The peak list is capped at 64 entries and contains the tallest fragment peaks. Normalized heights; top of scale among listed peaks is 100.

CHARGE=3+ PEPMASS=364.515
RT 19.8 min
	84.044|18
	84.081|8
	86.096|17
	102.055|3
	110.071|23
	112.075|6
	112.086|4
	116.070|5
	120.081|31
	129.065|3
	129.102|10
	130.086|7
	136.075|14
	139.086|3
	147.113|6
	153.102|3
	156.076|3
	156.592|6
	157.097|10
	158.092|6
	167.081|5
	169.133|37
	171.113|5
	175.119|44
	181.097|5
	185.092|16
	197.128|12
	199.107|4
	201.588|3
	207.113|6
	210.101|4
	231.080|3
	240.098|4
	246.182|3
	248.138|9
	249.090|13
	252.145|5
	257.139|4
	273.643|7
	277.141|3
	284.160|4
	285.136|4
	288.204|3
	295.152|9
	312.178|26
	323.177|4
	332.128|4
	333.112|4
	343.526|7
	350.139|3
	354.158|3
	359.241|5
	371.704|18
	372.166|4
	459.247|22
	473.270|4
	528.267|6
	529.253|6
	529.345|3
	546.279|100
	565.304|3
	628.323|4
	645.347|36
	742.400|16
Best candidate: M(ox)TTPVSFHR, 0.99
Modifications: oxidation on M1 | Chemical formula: C47H74N14O14S | Intensity explained: 74% | Bond coverage: 7 of 8 | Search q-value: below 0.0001 | Protein: N-acetylgalactosaminide beta-1,3-galactosyltransferase (TGME49_239752, S8FAQ9) | Protein positions: 774-782 | Organism: Toxoplasma gondii | Neutral mass: 1090.523 Da | Residues whose order the peaks leave open: M1-T2
What each peak is: y1 at 175.119, y2 at 312.178, y2++ at 156.592, y3 at 459.247, y4 at 546.279, y4++ at 273.643, y5 at 645.347, y5++ at 323.177, y6 at 742.400, y6++ at 371.704, y6+++ at 248.138, b2 at 249.090, b3 at 350.139, y1-NH3 at 158.092, y2-NH3 at 295.152, y4-H2O at 528.267, y4-NH3 at 529.253, y5-NH3 at 628.323, b2-CH4SO at 185.092, b2-H2O at 231.080, b3-H2O at 332.128, int. PV-CO at 169.133, int. TP-CO at 171.113, int. TP-H2O at 181.097, int. PV at 197.128, int. TP at 199.107, int. FH-CO at 257.139, int. PVS at 284.160, int. FH at 285.136, int. SFH-H2O at 354.158, int. SFH at 372.166, H immonium at 110.071, R-NH3 immonium at 112.086, F immonium at 120.081

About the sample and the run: The specimen is from Toxoplasma gondii ME49. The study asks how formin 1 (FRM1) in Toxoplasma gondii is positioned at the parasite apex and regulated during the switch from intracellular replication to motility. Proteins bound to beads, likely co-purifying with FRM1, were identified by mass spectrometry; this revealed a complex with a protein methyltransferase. Sample details: strain: ME49; extract: in-gel tryptic digest. Protein cleavage by trypsin. The peptides were measured on Orbitrap Eclipse.